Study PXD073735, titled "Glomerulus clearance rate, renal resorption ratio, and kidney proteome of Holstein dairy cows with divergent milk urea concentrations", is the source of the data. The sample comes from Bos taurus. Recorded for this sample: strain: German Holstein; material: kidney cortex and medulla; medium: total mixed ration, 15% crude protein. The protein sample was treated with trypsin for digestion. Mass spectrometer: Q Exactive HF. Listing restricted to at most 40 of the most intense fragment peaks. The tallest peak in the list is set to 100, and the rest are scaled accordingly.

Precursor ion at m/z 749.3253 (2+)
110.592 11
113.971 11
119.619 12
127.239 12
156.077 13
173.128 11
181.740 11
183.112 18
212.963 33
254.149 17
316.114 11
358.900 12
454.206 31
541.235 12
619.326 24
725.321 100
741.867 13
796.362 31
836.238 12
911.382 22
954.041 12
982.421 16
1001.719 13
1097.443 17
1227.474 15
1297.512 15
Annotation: 725.321: y7+ | 454.206: y4+ | 796.362: y8+ | 911.382: y9+ | 183.112: b2-H2O+ | 254.149: b3-H2O+ | 1097.443: y11+ | 982.421: y10+ | 1297.512: y13+ | 156.077: y1+ | 541.235: y5+ | 173.128: a2+ | 316.114: internal AED
Best candidate: ISAEDADAPSSPNSH
How sure: high
Modifications: none | Molecular formula: C60H92N18O27 | Theoretical neutral mass: 1496.6379 Da | Matched intensity: 62% | Cleavages seen: 9 of 14 | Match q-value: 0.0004 | Species: Bos taurus